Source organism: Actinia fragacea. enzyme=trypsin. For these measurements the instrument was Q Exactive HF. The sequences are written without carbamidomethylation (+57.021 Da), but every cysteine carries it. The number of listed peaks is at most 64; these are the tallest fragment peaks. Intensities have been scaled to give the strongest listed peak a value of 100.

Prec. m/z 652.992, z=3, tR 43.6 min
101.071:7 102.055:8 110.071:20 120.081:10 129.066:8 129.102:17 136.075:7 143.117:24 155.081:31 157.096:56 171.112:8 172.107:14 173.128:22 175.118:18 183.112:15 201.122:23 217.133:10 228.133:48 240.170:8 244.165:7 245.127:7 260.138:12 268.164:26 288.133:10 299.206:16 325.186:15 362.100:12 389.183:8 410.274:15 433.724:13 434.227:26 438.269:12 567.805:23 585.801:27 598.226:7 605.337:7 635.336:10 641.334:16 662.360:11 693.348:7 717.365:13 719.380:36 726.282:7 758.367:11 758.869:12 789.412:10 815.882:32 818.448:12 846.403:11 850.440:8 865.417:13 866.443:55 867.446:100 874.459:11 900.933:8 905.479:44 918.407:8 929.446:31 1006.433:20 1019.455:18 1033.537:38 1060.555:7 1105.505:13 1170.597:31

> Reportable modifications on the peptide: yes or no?
No, nothing to report.

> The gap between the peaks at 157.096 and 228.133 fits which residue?
The residue mass of alanine (A) is 71.037, which matches the gap of 71.037.

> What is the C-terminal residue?
It is arginine (R).

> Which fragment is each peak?
m/z 175.118: y1
m/z 605.337: y5
m/z 662.360: y6
m/z 719.380: y7
m/z 818.448: y8
m/z 905.479: y9
m/z 1033.537: y10
m/z 1170.597: y11
m/z 585.801: y11²⁺
m/z 635.336: y12²⁺
m/z 758.367: y14²⁺
m/z 815.882: y15²⁺
m/z 865.417: y16²⁺
m/z 900.933: y17²⁺
m/z 929.446: y18²⁺
m/z 157.096: b2
m/z 228.133: b3
m/z 129.102: a2
m/z 129.066: int(GA)
m/z 143.117: int(AV-CO)
m/z 155.081: int(GP)
m/z 171.112: int(AV)
m/z 362.100: int(DMD)
m/z 101.071: Q immonium
m/z 110.071: H immonium
m/z 136.075: Y immonium
m/z 758.869: y14²⁺ M+1

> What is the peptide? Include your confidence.
  VGAVDMDVHQSVGGPYGIR	99%

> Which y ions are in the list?
y1, y5, y6, y7, y8, y9, y10, y11, y12, y14, y15, y16, y17 and y18.